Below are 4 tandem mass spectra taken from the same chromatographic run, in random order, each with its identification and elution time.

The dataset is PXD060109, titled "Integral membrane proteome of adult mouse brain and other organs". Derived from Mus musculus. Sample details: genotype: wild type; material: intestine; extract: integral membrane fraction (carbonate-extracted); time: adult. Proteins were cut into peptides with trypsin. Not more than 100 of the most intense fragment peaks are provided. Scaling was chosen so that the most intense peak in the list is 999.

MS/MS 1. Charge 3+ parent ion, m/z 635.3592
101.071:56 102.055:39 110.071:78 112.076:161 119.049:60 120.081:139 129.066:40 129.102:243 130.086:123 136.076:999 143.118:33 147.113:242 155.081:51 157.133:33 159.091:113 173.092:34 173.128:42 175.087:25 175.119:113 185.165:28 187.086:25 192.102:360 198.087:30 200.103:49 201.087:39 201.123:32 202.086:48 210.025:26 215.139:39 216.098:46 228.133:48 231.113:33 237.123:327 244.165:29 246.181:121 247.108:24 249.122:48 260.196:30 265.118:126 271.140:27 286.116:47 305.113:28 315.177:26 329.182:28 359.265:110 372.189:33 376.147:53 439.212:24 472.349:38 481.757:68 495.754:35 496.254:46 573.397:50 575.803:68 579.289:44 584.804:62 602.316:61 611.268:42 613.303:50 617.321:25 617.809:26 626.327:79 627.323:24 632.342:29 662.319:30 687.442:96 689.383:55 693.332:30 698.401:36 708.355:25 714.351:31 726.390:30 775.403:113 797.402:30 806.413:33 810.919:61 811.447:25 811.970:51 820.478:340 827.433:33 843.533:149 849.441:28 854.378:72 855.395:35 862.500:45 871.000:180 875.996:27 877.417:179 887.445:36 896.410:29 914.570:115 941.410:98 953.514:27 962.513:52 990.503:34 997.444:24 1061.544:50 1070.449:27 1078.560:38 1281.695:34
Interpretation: YTGTRPSNLAK(+27.99)NTILVK, probable
Identified fragments: 136.076 is imm Y, 820.478 is y(15)++, 237.123 is a(2)+, 129.102 is y(1)-H2O+, 147.113 is y(1)+, 871.000 is y(16)++, 877.417 is b(8)+, 843.533 is y(7)+, 265.118 is b(2)+, 130.086 is y(1)-NH3+, 246.181 is y(2)+, 914.570 is y(8)+, 359.265 is y(3)+, 687.442 is y(6)+, 811.970 is y(15)-NH3++, 573.397 is y(5)+, 1061.544 is b(10)+, 228.133 is int(NL), 216.098 is int(NT), 579.289 is b(5)+, 215.139 is int(TI), 472.349 is y(4)+, 495.754 is b(9)++, 990.503 is b(9)+, 372.189 is int(K(+27.99)NT), 198.087 is int(NT-H2O), 329.182 is int(NTI), 271.140 is int(K(+27.99)N), 315.177 is int(GTR), 708.355 is b(13)-NH3++, 247.108 is b(2)-H2O+, 439.212 is b(8)++
RT (min): 76.0

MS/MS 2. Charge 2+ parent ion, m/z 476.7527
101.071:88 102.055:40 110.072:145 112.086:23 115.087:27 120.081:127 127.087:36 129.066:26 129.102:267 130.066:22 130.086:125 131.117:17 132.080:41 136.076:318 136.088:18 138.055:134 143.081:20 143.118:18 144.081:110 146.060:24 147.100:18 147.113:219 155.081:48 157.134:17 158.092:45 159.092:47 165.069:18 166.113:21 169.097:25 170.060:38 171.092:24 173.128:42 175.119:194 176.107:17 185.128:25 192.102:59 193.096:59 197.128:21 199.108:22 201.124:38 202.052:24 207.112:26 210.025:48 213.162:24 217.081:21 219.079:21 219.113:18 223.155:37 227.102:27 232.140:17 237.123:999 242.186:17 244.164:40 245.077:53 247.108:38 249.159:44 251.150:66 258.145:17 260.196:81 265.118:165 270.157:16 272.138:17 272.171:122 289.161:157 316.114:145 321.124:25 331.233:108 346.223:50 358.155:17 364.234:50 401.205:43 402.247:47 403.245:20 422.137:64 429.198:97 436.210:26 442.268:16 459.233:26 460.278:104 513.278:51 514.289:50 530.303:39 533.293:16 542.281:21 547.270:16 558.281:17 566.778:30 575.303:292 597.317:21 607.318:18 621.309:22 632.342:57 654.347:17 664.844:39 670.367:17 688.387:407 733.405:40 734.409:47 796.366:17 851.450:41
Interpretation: TYIN(+0.98)EALK, confident
Identified fragments: 237.123 is a(2)+, 688.387 is y(6)+, 136.076 is imm Y, 575.303 is y(5)+, 129.102 is y(1)-H2O+, 147.113 is y(1)+, 265.118 is b(2)+, 316.114 is int(N(+0.98)EA), 130.086 is y(1)-NH3+, 331.233 is y(3)+, 460.278 is y(4)+, 429.198 is int(IN(+0.98)EA), 260.196 is y(2)+, 245.077 is int(N(+0.98)E), 851.450 is y(7)+, 102.055 is imm E, 247.108 is b(2)-H2O+, 185.128 is int(AL), 217.081 is int(N(+0.98)E-CO), 558.281 is y(5)-NH3+, 157.134 is int(AL-CO), 242.186 is y(2)-H2O+, 442.268 is y(4)-H2O+
RT (min): 57.9

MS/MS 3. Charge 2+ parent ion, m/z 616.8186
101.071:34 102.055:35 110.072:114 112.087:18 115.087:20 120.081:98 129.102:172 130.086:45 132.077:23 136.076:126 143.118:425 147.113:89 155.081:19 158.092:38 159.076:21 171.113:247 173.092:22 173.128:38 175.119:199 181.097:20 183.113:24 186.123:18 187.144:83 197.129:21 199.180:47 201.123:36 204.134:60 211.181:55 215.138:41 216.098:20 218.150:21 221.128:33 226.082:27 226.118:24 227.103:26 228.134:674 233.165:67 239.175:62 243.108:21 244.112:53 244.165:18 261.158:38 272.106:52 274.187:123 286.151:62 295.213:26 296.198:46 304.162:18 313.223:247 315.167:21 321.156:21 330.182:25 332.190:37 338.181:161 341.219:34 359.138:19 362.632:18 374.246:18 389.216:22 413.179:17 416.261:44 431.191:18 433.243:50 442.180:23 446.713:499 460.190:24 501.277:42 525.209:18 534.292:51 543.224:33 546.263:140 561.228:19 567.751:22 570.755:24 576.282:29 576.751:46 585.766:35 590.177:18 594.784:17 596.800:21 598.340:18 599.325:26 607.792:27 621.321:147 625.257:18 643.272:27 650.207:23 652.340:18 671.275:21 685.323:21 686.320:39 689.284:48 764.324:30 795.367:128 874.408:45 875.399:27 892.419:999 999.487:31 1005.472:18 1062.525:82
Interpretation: GIGLPC(+71.04)STTQGK, probable
Identified fragments: 892.419 is y(8)+, 228.134 is b(3)+, 446.713 is y(8)++, 143.118 is a(2)+, 171.113 is b(2)+, 313.223 is a(4)+, 129.102 is y(1)-H2O+, 621.321 is y(6)+, 795.367 is y(7)+, 147.113 is y(1)+, 1062.525 is y(10)+, 204.134 is y(2)+, 244.112 is int(PC(+71.04)-CO), 272.106 is int(PC(+71.04)), 534.292 is y(5)+, 433.243 is y(4)+, 130.086 is y(1)-NH3+, 874.408 is y(8)-H2O+, 332.190 is y(3)+, 101.071 is imm Q, 341.219 is b(4)+, 875.399 is y(8)-NH3+, 315.167 is y(3)-NH3+, 359.138 is int(PC(+71.04)S), 186.123 is y(2)-H2O+
RT (min): 61.5

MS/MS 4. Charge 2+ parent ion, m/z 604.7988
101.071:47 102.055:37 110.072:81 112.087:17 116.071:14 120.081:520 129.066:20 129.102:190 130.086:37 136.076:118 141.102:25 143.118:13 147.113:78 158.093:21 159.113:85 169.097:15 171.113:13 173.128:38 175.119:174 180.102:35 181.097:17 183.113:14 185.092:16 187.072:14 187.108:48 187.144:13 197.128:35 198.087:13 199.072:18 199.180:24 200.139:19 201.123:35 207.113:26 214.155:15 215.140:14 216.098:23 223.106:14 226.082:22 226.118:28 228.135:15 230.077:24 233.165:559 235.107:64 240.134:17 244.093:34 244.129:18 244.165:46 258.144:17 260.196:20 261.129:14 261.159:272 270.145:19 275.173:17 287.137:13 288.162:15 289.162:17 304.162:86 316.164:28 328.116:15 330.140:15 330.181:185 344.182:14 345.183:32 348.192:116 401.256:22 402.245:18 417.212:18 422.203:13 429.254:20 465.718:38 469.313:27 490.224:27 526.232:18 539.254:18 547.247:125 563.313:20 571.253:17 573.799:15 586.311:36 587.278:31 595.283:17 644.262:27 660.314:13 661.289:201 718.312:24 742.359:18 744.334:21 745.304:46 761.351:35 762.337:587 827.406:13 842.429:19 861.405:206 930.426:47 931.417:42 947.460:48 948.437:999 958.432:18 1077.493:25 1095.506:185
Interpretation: IFSVTNGGQ(+0.98)ER, confident
Identified fragments: 948.437 is y(9)+, 762.337 is y(7)+, 233.165 is a(2)+, 120.081 is imm F, 261.159 is b(2)+, 861.405 is y(8)+, 661.289 is y(6)+, 1095.506 is y(10)+, 330.181 is b(3)-H2O+, 175.119 is y(1)+, 547.247 is y(5)+, 348.192 is b(3)+, 304.162 is y(2)+, 159.113 is int(SV-CO), 235.107 is int(FS), 187.108 is int(SV), 930.426 is y(9)-H2O+, 745.304 is y(7)-NH3+, 931.417 is y(9)-NH3+, 465.718 is y(9)-H2O++, 173.128 is int(VT-CO), 102.055 is imm E, 201.123 is int(VT), 244.093 is int(GGQ(+0.98)), 644.262 is y(6)-NH3+, 490.224 is y(4)+, 207.113 is int(FS-CO), 1077.493 is y(10)-H2O+, 216.098 is int(TN), 158.093 is y(1)-NH3+, 429.254 is b(4)-H2O+, 539.254 is y(10)-H2O++, 112.087 is imm R-NH3, 169.097 is int(SV-H2O), 330.140 is int(TNGG), 187.072 is int(GQ(+0.98)), 183.113 is int(VT-H2O), 287.137 is y(2)-NH3+, 198.087 is int(TN-H2O), 422.203 is y(8)-H2O++
RT (min): 59.8